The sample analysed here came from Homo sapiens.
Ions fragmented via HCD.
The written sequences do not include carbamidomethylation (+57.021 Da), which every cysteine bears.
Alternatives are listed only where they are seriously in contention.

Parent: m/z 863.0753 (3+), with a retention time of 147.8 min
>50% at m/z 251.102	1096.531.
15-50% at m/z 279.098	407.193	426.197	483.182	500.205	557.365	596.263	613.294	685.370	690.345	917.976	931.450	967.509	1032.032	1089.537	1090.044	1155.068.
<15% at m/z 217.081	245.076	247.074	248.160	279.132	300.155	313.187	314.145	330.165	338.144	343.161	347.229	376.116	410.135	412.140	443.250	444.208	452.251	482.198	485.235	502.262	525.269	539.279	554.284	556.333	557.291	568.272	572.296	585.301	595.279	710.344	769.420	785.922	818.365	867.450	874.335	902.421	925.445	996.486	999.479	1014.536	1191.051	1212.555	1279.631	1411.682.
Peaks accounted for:
248.160  y2 +TK
347.229  y3 +V
557.365  y5 +PI
443.250  y8^2 +EAQ
1014.536  y9 +E
785.922  y14^2
867.450  y15^2 +Y
917.976  y16^2 +T
967.509  y17^2 +V
1032.032  y18^2 +E
1089.537  y19^2 +D
1155.068  y20^2 +M
279.098  b2 +DY
410.135  b3 +M
1212.555  b21-NH3^2
251.102  a2
300.155  int. GEL
330.165  int. EVT
376.116  int. MDE
426.197  int. EAQP
1090.044  y19^2 M+1
Leading candidate: DYMDEVTYGELEKEEAQPIVTK
Probability correct: 99%
PTMs: none
Formula: C113H175N25O42S
Theoretical neutral mass: 2586.2047 Da
Error: -0.2 ppm
Share of listed intensity explained: 43%
Taxon: Homo sapiens
Precursor neutral mass: 2586.204 Da